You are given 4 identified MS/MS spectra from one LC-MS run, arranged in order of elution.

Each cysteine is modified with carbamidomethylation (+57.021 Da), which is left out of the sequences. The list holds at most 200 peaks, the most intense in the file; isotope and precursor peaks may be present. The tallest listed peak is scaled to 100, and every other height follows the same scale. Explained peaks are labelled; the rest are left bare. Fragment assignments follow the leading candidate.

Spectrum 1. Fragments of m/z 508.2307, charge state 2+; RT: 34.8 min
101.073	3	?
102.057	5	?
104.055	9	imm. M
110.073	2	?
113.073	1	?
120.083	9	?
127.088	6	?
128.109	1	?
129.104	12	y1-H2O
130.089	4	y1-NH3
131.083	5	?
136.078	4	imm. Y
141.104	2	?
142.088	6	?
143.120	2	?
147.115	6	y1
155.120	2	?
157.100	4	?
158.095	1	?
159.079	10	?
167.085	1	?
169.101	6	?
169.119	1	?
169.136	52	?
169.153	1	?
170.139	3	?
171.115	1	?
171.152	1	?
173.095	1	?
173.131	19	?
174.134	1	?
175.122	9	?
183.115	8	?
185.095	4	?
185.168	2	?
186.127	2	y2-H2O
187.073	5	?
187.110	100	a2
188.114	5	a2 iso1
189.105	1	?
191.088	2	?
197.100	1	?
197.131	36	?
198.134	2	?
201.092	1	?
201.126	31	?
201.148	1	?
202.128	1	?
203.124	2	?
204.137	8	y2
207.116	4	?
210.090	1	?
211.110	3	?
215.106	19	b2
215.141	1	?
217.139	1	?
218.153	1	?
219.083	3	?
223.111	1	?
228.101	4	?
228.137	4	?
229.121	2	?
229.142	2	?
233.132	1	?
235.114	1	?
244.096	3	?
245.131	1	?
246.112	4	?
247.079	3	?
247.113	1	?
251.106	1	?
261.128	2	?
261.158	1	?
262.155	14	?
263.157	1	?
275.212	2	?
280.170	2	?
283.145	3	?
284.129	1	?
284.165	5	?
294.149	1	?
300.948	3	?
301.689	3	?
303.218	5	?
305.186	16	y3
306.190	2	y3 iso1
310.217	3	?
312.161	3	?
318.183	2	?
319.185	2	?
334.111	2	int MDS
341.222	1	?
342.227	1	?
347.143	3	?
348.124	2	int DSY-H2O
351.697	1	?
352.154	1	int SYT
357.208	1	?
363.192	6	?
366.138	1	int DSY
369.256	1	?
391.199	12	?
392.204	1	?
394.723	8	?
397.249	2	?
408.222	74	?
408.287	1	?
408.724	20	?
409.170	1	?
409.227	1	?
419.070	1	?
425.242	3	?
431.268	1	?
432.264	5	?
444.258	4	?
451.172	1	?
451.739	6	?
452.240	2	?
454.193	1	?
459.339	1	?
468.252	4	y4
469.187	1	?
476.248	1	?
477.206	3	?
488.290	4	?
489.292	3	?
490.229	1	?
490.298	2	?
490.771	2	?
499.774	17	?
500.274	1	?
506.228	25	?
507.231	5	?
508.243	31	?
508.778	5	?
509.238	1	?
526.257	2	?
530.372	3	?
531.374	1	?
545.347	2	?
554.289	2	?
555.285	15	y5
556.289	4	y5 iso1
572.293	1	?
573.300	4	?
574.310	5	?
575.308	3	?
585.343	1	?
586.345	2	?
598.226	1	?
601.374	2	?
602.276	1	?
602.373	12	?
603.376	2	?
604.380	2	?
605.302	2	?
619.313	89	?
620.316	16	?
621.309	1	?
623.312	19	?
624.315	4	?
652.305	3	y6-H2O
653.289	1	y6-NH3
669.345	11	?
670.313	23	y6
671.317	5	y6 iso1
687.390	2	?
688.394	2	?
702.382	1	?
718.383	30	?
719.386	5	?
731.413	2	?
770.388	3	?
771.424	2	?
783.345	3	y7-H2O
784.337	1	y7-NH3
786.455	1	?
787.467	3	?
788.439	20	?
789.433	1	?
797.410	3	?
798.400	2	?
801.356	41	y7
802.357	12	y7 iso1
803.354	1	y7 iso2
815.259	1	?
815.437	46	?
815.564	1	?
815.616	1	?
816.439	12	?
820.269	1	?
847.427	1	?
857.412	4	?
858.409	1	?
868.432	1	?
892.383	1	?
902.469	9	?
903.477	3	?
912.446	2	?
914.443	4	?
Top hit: DVMDSYTGK
Probability: 99%
Chemical formula: C42H66N10O17S; Precursor mass error: +13.8 ppm; Bond coverage: 7 of 8; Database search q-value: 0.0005; Precursor neutral mass: 1014.447 Da
Probably mixed in: TGSFPYTDK (2+), giving b2 159.079, b3 246.112, y3 363.192, y4 526.257, y5 623.312, y6 770.388, y7 857.412, y8 914.443

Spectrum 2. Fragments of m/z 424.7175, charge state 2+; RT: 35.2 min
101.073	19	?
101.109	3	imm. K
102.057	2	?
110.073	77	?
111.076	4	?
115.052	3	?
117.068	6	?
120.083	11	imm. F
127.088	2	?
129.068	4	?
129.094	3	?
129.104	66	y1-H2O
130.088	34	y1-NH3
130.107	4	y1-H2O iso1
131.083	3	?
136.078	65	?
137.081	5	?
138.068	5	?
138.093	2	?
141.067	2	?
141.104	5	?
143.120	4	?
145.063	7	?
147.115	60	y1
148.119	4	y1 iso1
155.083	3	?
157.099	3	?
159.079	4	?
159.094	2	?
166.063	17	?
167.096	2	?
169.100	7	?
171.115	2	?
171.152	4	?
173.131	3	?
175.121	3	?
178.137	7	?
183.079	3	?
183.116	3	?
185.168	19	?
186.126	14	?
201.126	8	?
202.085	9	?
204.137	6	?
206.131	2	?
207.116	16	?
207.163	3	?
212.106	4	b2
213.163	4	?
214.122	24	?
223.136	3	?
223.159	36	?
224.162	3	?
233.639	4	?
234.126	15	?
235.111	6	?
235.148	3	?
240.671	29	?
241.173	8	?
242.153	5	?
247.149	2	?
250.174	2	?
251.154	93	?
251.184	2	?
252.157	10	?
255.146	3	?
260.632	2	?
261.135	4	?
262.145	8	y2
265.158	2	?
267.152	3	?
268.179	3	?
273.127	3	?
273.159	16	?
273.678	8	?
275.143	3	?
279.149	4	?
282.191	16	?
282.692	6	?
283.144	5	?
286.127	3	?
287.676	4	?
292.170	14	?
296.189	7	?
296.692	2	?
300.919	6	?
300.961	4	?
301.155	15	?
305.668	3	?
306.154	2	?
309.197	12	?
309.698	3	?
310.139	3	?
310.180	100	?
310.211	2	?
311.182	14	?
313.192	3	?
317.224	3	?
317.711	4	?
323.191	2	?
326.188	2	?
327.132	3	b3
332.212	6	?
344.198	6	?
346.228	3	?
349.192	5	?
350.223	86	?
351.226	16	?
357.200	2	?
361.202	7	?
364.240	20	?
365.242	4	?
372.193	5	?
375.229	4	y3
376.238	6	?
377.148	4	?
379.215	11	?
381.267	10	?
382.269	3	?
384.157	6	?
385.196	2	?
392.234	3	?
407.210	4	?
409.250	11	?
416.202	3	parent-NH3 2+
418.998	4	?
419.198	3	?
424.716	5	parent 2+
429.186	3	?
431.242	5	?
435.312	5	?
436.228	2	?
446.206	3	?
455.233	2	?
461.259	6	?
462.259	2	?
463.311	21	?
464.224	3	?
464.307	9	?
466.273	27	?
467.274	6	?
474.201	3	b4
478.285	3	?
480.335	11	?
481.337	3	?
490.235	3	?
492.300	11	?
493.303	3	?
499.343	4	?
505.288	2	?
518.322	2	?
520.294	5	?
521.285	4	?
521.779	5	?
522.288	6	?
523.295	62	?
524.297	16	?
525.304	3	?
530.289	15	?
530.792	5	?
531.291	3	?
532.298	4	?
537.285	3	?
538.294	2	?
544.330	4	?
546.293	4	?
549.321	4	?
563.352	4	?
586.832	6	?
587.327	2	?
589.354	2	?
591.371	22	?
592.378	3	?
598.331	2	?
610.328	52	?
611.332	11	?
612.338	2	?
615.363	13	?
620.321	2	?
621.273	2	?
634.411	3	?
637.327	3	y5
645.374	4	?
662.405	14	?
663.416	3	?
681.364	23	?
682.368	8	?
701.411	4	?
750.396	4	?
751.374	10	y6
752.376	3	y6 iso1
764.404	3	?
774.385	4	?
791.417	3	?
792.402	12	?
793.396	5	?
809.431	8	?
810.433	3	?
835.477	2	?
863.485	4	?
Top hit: PNDFLDK
Probability: 90%
Chemical formula: C38H57N9O13; Precursor mass error: +15.1 ppm; Bond coverage: 6 of 6; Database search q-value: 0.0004; Precursor neutral mass: 847.420 Da
Probably mixed in: VLHIQASGGVYK (3+), giving b2 213.163, y2 310.180, b3 350.223, y3 409.250, b4 463.311, y4 466.273, y5 523.295, b5 591.371, y6 610.328, b6 662.405, y7 681.364, y8 809.431, b9 863.485

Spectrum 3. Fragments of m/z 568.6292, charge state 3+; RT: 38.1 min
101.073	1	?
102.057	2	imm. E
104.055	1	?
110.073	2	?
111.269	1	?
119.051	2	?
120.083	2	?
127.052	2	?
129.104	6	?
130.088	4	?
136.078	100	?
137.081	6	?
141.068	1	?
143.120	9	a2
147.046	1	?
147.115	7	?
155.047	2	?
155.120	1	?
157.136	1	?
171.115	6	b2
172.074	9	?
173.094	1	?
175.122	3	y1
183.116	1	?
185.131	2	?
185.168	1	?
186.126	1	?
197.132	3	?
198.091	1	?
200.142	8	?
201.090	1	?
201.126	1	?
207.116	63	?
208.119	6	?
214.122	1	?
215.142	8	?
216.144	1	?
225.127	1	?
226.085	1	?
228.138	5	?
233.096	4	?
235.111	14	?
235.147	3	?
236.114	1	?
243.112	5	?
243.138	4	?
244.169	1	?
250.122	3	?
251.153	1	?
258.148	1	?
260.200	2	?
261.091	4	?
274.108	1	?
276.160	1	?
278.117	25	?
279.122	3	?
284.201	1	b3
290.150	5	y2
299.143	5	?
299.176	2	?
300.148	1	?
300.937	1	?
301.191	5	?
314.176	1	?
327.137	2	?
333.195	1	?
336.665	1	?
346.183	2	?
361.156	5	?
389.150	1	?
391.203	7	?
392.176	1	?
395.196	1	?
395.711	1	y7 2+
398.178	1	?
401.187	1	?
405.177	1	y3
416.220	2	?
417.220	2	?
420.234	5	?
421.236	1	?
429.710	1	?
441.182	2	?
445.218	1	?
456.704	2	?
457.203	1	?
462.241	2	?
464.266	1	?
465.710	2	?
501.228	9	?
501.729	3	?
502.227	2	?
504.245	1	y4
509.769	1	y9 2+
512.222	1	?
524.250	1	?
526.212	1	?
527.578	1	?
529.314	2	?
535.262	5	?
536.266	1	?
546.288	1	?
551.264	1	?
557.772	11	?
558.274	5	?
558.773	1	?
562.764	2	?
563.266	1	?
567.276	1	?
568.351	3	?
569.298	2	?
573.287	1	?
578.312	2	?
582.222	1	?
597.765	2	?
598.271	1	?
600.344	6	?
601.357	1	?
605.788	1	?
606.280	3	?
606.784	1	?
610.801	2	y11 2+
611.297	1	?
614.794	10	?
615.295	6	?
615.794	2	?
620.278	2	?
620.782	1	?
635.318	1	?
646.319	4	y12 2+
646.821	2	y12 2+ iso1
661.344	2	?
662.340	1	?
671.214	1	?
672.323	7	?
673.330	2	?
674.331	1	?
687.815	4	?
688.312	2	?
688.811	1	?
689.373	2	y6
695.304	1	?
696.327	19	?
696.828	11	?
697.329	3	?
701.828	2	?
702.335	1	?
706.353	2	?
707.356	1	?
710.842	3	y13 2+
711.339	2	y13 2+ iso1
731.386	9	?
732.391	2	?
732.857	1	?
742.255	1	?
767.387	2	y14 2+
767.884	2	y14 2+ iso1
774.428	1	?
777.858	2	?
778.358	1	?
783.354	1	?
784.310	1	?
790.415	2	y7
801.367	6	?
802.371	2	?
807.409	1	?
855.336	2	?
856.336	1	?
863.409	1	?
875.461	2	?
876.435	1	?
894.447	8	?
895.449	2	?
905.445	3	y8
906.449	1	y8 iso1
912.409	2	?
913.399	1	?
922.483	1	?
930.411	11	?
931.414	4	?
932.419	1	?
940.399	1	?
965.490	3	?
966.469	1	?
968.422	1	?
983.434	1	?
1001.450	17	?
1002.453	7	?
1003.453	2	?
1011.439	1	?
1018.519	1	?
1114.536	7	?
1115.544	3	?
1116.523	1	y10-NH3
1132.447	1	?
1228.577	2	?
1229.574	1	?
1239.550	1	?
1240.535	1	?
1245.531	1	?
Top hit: AVLEASDIDTGKVDDR
Probability: 90%
Chemical formula: C70H118N20O29; Precursor mass error: +16.7 ppm; Bond coverage: 12 of 15; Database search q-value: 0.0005; Precursor neutral mass: 1702.866 Da
Probably mixed in: GNAYMAIDGPK (2+), giving y1 147.115, b2 172.074, b3 243.112, y2 244.169, y3 301.191, y4 416.220, y6 600.344, y7 731.386, y8 894.447, y9 965.490

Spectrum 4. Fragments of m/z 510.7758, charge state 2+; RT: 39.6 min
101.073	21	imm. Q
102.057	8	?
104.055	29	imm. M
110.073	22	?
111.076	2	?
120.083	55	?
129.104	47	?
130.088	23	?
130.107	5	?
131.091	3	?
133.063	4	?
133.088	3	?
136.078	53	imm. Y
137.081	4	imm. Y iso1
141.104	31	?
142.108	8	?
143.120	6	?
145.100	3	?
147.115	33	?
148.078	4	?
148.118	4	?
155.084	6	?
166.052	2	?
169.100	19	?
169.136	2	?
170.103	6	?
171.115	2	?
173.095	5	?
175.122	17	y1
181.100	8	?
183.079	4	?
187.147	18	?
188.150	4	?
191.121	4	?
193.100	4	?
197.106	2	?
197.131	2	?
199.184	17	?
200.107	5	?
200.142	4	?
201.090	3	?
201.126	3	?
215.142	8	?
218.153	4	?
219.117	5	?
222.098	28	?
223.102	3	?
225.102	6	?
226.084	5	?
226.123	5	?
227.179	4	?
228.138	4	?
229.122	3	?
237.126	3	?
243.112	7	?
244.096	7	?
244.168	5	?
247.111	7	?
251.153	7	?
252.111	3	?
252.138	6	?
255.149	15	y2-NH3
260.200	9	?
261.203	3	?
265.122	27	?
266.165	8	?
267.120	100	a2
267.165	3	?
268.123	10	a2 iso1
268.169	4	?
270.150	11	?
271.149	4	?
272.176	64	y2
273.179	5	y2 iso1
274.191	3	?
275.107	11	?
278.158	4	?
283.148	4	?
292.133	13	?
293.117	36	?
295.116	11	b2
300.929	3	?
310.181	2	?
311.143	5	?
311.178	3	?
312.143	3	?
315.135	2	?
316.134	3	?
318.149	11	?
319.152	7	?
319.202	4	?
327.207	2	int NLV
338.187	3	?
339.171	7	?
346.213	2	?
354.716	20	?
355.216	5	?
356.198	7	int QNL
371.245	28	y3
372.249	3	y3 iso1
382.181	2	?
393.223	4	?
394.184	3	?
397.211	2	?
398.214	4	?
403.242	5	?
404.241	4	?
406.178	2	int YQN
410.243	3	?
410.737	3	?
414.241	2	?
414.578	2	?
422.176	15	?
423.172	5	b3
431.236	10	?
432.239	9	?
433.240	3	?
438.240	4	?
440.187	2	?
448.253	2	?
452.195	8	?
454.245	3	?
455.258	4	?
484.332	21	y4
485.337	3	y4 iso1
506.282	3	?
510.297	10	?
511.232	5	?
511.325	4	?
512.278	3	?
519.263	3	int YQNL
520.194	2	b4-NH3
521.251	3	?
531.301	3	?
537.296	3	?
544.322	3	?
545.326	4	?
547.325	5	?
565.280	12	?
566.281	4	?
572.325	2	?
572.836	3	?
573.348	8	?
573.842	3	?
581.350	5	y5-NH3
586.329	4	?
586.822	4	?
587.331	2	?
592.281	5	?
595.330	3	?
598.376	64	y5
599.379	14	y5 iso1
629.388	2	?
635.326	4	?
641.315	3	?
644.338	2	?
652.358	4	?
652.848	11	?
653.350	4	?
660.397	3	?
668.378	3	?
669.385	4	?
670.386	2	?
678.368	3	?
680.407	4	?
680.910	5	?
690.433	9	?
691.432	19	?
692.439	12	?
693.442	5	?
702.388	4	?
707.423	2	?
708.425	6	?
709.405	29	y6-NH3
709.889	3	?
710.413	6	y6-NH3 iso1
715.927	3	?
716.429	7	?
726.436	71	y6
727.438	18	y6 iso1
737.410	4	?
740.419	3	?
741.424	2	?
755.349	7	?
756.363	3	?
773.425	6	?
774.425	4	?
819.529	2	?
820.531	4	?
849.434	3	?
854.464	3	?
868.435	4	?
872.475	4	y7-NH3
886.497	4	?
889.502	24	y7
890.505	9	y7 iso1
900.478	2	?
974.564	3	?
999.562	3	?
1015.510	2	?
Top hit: MYQNLVPR
Probability: 99%
Chemical formula: C45H73N13O12S; Precursor mass error: +14.5 ppm; Bond coverage: 7 of 7; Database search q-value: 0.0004; Precursor neutral mass: 1019.537 Da
Probably mixed in: AQADKFLYANEMK (3+), giving y1 147.115, b2 200.107, y2 278.158, y5 592.281, y6 755.349, b7 774.425, y7 868.435, y8 1015.510

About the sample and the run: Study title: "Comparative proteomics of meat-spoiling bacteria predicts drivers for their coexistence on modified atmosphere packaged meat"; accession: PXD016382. The protease here was trypsin. These are HCD spectra acquired on Q Exactive HF-X.